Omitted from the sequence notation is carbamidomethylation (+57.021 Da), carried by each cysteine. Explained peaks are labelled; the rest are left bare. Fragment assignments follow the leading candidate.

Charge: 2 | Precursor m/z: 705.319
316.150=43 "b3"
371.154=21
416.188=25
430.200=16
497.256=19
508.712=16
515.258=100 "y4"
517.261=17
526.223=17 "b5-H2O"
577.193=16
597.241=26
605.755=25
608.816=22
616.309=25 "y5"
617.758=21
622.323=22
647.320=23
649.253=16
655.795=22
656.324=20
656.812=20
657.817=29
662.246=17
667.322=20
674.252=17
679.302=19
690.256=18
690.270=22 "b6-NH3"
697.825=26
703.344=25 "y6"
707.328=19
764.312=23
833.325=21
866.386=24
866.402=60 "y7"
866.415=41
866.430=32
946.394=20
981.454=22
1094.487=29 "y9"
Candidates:
- SLDNNYSTPNER, very strong, 99%
Formula: C57H88N18O24 | Bonds covered: 5 of 11 | Source protein: Catenin delta-1 (CTNND1, O60716) | Organism: Homo sapiens | Residues whose order the peaks leave open: S1-D3, P9-R12

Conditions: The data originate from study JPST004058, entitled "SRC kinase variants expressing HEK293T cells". The sample was sourced from Homo sapiens. Proteins were digested with trypsin.